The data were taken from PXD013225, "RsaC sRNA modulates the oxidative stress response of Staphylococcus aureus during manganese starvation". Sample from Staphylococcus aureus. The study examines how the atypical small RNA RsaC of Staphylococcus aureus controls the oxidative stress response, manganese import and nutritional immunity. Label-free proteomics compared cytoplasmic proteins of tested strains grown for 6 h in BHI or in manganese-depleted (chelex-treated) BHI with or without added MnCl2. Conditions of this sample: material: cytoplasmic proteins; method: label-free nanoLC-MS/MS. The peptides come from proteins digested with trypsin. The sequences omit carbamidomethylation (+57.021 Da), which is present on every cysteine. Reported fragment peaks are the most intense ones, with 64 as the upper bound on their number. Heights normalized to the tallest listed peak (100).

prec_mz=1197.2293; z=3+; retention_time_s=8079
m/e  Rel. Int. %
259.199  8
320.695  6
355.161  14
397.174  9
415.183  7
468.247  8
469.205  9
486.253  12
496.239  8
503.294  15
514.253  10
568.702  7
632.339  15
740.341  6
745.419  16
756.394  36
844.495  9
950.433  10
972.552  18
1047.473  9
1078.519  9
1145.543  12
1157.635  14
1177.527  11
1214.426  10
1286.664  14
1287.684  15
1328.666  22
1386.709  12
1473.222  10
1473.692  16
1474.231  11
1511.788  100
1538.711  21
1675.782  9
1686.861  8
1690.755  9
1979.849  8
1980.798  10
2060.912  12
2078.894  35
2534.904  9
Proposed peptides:
1. EIDGVMCEPFERVQCEVPQENAGAVIESLGAR (confidence 0.90)
Molecular formula: C150H241N43O53S3
Precursor mass error: +0.4 ppm
Explained intensity: 68%
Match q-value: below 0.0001
Order taken from the database: E1-G4, C7-E8, P9-Q14, C15-E16, P18-Q19, N21-A22, G23-A24, S28-R32
Ions assigned: y15 at 1511.788 | y15 2+ at 756.394 | b17 at 2078.894 | y24 2+ at 1328.666 | y27 2+ at 1538.711 | y10 at 972.552 | y7 at 745.419 | y6 at 632.339 | y5 at 503.294 | int PQE at 355.161 | y12 at 1157.635 | y13 at 1286.664 | b17-H2O at 2060.912 | y26 2+ at 1473.222 | b5 at 514.253 | int PQEN at 469.205 | b4-H2O at 397.174 | y8 at 844.495 | b14 at 1690.755 | b16 at 1979.849 | b5-H2O at 496.239 | b4 at 415.183